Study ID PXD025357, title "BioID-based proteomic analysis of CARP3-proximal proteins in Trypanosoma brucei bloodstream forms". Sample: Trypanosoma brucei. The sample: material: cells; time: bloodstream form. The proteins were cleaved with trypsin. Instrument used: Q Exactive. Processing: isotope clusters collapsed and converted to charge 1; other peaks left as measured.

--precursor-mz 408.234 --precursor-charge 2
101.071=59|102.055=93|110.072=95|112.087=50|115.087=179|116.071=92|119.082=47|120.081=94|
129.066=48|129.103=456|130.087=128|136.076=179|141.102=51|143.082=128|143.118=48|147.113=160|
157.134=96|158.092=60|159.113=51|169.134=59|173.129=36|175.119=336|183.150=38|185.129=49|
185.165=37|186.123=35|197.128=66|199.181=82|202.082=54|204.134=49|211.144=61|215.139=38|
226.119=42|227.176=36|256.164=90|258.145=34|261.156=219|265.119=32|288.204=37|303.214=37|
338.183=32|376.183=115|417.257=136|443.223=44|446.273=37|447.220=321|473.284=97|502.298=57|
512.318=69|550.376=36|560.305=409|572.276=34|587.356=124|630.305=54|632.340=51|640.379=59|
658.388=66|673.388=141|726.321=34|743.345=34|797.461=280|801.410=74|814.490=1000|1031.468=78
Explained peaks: a2 115.087, y1-H2O 129.103, y1-NH3 130.087, b2 143.082, y1 147.113, y2-H2O 186.123, y2 204.134, b3 256.164, y3 261.156, y4 376.183, y5 447.220, y6 560.305, y7 673.388
Possible identities:
1. AAILADGGK (firm)
Modified residues: none | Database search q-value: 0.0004 | Protein: Uncharacterized protein (Tb09.160.5530, Q38EJ5) | Residues: 306-314 | Protein's organism: Trypanosoma brucei | Residues whose order the peaks leave open: none